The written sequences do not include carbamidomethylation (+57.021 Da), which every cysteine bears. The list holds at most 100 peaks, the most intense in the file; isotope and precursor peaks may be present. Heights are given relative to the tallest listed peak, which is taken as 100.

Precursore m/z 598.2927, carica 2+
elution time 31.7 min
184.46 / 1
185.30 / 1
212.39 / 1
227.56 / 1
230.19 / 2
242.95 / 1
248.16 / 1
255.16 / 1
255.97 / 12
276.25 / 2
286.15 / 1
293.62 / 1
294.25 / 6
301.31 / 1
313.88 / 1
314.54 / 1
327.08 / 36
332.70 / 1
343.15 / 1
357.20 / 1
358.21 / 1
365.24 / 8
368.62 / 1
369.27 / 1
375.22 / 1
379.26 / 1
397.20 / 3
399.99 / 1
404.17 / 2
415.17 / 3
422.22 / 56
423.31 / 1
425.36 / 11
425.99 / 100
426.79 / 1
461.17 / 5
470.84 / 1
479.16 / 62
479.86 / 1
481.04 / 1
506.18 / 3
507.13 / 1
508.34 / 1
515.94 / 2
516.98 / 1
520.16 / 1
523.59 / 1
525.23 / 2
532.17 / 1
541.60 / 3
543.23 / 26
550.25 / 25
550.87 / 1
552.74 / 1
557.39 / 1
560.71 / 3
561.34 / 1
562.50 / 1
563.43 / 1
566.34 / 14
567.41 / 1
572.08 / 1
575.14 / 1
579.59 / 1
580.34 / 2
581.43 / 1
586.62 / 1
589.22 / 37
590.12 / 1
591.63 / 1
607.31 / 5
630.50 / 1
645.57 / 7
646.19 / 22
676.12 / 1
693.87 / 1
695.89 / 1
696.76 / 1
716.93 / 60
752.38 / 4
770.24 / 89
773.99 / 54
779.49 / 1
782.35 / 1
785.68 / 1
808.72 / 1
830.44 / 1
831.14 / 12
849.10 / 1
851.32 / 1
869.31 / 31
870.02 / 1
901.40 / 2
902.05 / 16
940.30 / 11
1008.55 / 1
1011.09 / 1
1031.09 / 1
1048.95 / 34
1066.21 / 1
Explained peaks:
| m/z | ion |
|---|---|
| 425.99 | b5 |
| 770.24 | y8 |
| 479.16 | y5 |
| 422.22 | y4 |
| 327.08 | b4 |
| 869.31 | y9 |
| 550.25 | y6 |
| 646.19 | b7 |
| 902.05 | b11 |
| 255.97 | b3 |
| 831.14 | b10 |
| 940.30 | y10 |
| 365.24 | y3 |
| 294.25 | y2 |
| 607.31 | y7 |
| 461.17 | y5-H2O |
| 752.38 | y8-H2O |
| 541.60 | y12^2 |
| 506.18 | y11^2 |
| 423.31 | y4 isotope |
| 426.79 | b5 isotope |
First choice: [Acetyl]-AAAAVYGAGGAM[Oxidation]K
How sure: 99%
Theoretical neutral mass: 1194.5703 Da | Backbone bonds with an ion: 11 of 12 | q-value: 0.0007 | Protein: 40S ribosomal protein S20, putative, expressed (LOC_Os10g08930, Q8LNL2) | Location: 2-14 | Organism: Oryza sativa | Precursor neutral mass: 1194.571 Da

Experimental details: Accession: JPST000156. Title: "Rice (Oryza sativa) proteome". Sampled organism(s): Oryza sativa. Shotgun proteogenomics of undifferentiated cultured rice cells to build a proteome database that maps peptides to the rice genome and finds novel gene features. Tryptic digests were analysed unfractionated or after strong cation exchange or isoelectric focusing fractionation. Conditions of this sample: material: undifferentiated cultured cells; extract: tryptic digest; fraction: SCX flow-through. The digesting enzyme was trypsin. The peptide ions were fragmented by CID; the mass spectrometer was LTQ Orbitrap. The fragment scans are low resolution (about ±0.5 m/z).